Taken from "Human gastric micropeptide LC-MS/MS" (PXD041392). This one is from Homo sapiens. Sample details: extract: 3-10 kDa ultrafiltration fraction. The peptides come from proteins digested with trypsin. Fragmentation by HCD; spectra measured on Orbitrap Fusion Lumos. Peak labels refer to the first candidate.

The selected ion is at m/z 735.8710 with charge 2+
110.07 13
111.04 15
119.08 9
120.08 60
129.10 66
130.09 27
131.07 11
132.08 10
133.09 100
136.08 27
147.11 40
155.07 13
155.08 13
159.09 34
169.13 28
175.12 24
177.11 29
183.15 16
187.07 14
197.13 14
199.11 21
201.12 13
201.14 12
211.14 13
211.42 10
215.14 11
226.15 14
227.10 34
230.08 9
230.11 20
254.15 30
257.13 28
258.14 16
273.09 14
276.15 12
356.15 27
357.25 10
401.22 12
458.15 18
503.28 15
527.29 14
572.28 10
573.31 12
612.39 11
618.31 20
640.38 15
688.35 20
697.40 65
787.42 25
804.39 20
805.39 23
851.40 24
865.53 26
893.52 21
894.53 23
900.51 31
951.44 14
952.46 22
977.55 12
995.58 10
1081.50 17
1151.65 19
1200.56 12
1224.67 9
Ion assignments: 159.09 [imm. W], 175.12 [y1], 458.15 [b4], 688.35 [y5], 787.42 [y6], 900.51 [y7]
Likeliest peptide: (+42.01)-ANDDIIVNWVNR
Chance of being right: 40%
Could also be: none found
Observed mass: 1469.727 Da